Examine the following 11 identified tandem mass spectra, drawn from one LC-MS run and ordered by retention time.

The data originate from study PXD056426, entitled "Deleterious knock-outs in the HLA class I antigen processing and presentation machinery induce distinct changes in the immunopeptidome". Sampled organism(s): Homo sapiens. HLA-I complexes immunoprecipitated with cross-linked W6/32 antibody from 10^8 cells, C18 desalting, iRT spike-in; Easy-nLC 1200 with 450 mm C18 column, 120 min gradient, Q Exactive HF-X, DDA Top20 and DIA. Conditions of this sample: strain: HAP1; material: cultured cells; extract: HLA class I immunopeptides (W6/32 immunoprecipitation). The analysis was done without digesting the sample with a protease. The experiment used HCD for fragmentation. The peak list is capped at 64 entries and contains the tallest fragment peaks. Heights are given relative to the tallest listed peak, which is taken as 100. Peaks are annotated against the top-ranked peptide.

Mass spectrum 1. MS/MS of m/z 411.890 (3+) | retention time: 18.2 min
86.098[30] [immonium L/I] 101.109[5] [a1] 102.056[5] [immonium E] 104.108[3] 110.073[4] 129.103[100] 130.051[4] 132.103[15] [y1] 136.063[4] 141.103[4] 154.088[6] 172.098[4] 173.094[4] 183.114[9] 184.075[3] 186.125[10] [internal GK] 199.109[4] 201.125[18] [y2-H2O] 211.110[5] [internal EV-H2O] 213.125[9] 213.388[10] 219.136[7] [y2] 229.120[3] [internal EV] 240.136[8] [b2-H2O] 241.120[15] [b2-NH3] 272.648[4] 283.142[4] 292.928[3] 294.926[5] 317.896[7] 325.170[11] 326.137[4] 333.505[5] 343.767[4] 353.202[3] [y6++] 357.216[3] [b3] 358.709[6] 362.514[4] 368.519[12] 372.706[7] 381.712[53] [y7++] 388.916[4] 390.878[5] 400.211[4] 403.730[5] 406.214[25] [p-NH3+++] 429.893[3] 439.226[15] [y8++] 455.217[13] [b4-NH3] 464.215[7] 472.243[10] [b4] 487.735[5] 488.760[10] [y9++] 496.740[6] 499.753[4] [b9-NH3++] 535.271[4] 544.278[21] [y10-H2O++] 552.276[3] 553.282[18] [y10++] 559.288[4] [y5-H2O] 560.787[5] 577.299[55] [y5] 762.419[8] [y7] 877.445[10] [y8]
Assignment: KEVDGKSRDSL
Assignment confidence: confident
Cleavages seen: 8 of 10; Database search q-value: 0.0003; Species: Homo sapiens

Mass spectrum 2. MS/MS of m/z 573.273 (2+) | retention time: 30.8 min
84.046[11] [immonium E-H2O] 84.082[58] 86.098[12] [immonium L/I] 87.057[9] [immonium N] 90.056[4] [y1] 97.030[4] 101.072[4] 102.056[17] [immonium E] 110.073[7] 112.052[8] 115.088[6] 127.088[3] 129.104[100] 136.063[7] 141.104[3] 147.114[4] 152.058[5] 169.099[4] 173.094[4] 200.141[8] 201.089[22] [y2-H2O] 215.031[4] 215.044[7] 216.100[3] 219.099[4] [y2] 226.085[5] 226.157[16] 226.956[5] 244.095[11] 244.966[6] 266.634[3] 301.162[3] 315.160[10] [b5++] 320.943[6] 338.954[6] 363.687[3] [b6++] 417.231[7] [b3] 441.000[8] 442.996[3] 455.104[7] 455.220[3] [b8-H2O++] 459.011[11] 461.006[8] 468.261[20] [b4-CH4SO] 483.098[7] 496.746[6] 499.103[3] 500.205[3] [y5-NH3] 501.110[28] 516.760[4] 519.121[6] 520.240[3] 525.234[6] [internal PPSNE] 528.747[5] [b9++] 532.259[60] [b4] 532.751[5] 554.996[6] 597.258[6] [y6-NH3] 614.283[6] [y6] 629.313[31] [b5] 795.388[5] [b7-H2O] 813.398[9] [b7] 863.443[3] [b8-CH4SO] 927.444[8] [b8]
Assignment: RLM(+15.99)DPPSNEA
Assignment confidence: confident
Cleavages seen: 7 of 9; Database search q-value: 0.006; Species: Homo sapiens

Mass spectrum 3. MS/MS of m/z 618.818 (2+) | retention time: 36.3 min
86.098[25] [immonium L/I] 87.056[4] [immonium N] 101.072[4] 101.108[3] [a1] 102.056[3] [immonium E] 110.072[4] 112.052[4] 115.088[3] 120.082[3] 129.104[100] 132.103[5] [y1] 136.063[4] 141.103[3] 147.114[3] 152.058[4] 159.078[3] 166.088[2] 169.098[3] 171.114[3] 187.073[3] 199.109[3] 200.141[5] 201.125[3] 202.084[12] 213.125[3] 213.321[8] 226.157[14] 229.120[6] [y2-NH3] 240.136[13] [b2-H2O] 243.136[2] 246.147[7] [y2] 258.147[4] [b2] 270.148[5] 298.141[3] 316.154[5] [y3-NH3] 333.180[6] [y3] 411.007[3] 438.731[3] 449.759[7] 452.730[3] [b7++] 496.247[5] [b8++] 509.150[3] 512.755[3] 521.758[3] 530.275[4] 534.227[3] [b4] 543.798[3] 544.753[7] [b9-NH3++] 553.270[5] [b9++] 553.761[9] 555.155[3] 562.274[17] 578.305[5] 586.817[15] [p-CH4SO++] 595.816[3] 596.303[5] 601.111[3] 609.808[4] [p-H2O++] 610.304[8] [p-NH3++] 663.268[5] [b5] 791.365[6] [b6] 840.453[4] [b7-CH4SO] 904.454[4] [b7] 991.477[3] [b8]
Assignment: KEM(+15.99)EEKISNL
Assignment confidence: confident
Cleavages seen: 7 of 9; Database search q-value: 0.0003; Species: Homo sapiens

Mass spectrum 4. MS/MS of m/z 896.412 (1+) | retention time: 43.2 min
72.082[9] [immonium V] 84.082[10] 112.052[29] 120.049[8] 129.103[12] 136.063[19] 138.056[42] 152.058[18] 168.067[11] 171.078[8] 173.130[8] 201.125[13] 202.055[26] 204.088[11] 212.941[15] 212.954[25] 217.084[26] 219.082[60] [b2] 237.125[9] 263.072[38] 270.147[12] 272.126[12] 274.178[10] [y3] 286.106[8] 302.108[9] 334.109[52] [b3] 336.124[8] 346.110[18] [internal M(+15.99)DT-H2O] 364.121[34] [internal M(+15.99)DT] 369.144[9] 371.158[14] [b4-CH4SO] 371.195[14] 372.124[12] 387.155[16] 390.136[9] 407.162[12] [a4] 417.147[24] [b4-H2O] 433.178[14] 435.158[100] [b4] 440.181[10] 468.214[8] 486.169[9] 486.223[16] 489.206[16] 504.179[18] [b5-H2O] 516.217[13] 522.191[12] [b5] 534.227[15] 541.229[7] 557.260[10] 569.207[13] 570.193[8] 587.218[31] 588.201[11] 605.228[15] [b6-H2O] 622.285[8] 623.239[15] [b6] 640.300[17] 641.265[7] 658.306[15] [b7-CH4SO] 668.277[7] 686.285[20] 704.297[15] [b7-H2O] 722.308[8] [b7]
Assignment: AM(+15.99)DTSTVGV
Assignment confidence: confident
Cleavages seen: 6 of 8; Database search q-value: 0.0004; Species: Homo sapiens

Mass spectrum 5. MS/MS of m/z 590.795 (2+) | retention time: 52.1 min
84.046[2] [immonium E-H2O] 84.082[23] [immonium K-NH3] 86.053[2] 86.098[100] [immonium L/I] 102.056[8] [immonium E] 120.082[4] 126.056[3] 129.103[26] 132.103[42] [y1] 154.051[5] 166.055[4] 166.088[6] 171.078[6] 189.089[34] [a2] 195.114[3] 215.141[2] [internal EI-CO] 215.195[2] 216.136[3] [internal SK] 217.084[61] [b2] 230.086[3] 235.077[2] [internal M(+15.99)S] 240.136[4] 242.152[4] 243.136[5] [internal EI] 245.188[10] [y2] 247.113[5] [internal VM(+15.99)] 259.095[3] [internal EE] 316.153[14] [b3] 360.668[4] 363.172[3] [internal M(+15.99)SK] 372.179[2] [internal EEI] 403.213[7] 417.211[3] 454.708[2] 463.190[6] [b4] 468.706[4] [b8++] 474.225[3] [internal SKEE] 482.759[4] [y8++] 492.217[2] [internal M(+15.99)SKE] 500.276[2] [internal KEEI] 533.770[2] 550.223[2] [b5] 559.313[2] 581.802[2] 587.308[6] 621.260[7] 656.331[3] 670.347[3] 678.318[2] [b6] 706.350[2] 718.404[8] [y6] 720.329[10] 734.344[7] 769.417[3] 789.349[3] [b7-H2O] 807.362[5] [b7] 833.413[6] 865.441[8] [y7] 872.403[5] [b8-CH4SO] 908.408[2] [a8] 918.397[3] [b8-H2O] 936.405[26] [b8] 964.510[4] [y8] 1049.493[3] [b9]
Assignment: SEVM(+15.99)SKEEIL
Assignment confidence: fairly confident
Cleavages seen: 8 of 9; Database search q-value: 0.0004; Species: Homo sapiens

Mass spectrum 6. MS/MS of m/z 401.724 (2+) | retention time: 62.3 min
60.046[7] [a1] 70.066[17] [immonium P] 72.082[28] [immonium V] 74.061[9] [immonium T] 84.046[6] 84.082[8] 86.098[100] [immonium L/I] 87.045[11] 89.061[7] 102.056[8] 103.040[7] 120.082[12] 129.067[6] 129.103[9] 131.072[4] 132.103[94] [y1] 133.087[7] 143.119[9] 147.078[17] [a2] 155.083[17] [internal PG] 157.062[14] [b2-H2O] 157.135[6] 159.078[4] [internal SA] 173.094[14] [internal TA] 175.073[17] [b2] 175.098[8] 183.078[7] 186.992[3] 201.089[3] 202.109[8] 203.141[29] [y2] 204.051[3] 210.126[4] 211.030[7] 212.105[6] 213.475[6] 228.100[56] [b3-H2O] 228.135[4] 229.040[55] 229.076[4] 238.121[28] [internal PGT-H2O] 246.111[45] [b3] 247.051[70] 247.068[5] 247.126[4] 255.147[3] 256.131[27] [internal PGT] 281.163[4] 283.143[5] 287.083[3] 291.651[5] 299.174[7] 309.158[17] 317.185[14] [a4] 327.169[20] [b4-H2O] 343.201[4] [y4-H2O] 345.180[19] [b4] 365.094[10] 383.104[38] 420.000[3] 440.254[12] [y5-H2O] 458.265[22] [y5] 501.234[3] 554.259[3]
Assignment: SSAVPGTAL
Assignment confidence: confident
Cleavages seen: 5 of 8; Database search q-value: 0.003; Species: Homo sapiens

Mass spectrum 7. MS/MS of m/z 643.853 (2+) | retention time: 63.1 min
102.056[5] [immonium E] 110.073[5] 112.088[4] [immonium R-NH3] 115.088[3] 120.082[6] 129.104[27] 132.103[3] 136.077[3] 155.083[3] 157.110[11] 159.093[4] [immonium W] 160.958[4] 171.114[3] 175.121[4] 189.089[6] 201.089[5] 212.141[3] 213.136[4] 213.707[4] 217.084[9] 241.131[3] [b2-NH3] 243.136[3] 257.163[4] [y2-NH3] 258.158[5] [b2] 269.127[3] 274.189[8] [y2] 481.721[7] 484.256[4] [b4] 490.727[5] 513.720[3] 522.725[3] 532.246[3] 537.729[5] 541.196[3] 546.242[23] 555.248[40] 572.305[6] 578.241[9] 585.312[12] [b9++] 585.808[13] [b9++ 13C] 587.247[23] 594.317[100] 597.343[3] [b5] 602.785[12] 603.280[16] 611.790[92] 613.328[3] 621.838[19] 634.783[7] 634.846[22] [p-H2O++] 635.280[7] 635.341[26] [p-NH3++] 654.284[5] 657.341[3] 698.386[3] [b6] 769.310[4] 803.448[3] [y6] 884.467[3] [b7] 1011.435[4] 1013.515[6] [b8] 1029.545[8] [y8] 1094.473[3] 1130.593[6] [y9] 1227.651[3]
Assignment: RTPELTWERV
Assignment confidence: confident
Cleavages seen: 8 of 9; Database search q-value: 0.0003

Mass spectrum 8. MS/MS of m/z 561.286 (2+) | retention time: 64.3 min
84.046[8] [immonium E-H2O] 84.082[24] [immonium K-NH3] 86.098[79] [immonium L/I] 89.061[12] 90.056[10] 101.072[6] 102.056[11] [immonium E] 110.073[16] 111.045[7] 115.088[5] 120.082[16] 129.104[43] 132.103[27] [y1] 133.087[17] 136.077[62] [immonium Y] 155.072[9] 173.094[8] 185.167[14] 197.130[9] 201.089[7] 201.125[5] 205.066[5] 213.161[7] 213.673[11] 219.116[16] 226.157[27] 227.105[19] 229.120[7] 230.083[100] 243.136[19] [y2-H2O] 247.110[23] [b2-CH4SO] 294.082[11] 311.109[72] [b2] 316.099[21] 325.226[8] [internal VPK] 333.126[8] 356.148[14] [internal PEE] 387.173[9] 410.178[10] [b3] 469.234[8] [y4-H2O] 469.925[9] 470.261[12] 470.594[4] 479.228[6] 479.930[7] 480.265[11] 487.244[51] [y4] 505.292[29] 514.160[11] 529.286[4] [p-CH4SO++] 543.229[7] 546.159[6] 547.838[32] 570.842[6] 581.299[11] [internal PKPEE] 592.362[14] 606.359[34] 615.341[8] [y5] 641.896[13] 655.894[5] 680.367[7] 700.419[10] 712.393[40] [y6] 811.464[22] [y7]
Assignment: YM(+15.99)VPKPEEI
Assignment confidence: confident
Cleavages seen: 5 of 8; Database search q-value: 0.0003; Species: Homo sapiens

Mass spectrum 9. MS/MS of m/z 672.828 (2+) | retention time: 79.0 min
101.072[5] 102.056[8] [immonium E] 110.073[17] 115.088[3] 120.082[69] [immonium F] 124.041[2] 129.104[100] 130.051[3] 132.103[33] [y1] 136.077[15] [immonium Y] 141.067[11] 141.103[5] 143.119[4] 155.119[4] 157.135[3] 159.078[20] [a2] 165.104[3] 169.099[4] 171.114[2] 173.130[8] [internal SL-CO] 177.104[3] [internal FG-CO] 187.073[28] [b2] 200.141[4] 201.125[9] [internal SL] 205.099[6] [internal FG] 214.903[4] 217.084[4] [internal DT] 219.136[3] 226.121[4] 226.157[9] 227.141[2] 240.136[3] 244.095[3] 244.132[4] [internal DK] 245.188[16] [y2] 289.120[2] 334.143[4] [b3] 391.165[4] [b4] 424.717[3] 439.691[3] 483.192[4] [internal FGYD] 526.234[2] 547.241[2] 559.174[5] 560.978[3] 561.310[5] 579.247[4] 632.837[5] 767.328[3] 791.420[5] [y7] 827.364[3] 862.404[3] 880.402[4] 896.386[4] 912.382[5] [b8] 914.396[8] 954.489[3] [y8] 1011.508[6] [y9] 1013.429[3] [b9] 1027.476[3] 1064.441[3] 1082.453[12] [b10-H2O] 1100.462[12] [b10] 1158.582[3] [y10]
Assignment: GEFGYDKDTSLL
Assignment confidence: confident
Cleavages seen: 8 of 11; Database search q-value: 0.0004; Species: Homo sapiens

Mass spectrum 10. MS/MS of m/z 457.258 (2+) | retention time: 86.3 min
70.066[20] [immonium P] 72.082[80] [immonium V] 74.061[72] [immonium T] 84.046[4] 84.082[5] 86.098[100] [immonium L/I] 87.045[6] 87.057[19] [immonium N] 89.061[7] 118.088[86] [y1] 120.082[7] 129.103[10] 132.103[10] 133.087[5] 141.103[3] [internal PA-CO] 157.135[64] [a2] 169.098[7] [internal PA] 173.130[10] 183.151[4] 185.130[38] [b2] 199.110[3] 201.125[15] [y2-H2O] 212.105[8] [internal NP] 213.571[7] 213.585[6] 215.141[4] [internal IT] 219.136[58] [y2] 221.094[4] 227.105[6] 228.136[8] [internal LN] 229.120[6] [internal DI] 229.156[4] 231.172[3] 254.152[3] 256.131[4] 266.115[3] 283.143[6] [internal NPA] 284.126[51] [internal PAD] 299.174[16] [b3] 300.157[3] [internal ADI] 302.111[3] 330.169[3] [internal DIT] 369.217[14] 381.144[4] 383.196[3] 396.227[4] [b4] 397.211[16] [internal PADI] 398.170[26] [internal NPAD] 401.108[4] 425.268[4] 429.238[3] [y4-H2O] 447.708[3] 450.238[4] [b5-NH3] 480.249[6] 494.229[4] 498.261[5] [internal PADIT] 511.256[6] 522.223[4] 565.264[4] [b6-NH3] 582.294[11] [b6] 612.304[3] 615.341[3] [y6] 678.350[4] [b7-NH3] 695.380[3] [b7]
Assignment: ALNPADITV
Assignment confidence: confident
Cleavages seen: 6 of 8; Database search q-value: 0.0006; Species: Homo sapiens

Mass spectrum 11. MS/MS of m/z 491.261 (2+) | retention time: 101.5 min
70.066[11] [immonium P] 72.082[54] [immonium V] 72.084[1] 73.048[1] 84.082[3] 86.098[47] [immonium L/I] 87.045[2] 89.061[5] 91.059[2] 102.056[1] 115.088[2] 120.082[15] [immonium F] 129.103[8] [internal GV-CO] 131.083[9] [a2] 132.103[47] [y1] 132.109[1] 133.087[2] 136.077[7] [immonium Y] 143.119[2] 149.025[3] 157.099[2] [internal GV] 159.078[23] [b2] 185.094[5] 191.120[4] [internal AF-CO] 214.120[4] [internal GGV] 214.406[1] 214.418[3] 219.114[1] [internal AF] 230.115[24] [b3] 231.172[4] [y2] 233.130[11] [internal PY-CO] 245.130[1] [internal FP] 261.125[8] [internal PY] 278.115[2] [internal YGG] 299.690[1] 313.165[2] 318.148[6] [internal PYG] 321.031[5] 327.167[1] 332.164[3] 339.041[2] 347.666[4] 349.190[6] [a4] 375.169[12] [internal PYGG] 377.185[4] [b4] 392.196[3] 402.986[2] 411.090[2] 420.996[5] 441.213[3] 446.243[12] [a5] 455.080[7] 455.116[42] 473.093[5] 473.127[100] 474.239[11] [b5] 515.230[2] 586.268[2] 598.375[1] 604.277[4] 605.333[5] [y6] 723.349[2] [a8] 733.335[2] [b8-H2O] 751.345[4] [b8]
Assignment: SAAFPYGGVL
Assignment confidence: confident
Cleavages seen: 6 of 9; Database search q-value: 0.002; Species: Homo sapiens